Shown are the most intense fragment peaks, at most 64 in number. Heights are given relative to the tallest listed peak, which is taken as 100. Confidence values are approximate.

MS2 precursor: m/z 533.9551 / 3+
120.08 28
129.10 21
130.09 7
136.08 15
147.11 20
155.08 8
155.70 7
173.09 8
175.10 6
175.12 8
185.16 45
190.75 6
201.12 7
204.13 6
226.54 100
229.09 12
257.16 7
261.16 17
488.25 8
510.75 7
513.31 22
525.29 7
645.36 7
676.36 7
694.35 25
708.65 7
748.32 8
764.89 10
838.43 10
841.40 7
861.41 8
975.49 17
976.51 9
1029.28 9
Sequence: LVGGNLAHYTAELGGK (90%)
Mods: none | Theoretical neutral mass: 1598.8417 Da | Bonds covered: 6 of 15 | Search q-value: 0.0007 | Residues the ladder does not order: L1-V2, G3-A7, Y9-L13
Interpreted peaks: {"129.10": "y1-H2O", "130.09": "y1-NH3", "136.08": "imm. Y", "147.11": "y1", "185.16": "a2", "204.13": "y2", "229.09": "internal-GGN", "261.16": "y3", "488.25": "y9^2", "694.35": "y14^2", "838.43": "y8", "975.49": "y9"}

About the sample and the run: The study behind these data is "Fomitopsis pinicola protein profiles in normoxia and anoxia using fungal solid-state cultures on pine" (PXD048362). Origin (species): Fomitopsis pinicola. Digestion enzyme: trypsin. Instrument | Orbitrap Exploris 480.